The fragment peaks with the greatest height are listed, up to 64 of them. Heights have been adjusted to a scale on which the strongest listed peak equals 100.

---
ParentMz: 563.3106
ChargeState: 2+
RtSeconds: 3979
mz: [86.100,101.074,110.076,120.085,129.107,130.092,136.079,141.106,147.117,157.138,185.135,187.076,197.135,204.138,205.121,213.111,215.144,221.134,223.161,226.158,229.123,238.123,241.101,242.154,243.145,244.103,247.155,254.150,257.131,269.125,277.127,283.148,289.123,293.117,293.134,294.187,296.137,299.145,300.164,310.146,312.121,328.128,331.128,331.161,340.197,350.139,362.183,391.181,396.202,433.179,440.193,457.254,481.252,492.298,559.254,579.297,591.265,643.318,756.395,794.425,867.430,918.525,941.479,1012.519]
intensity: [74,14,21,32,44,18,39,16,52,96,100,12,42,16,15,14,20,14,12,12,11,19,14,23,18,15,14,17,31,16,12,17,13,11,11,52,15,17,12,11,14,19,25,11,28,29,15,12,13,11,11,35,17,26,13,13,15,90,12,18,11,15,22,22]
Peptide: LAGQIGEYFK
How sure: confident, 99%
Modifications: none
Formula: C53H80N12O15
Monoisotopic mass: 1124.5866 Da
Matched intensity: 54%
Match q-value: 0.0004
Measured neutral mass: 1124.607 Da
Order taken from the database: G6-E7
Ion assignments: 86.100: a1 | 101.074: Imm-Q | 120.085: Imm-F | 129.107: y1-H2O | 130.092: y1-NH3 | 136.079: Imm-Y | 147.117: y1 | 157.138: a2 | 185.135: b2 | 242.154: b3 | 257.131: int(AGQ) | 294.187: y2 | 300.164: int(IGE) | 350.139: int(GEY) | 440.193: int(EYF) | 457.254: y3 | 643.318: y5 | 756.395: y6 | 867.430: y7-NH3 | 941.479: y8 | 1012.519: y9

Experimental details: Leptospira biflexa cell proteins separated by SDS-PAGE; lanes cut into sections, in-gel digested, analysed by LC-MS/MS on a Q Exactive. Sample conditions: organism: Leptospira biflexa; strain: serovar Patoc strain Patoc 1 (Paris); fraction: gel section 9. Protease: trypsin. Instrument | Q Exactive.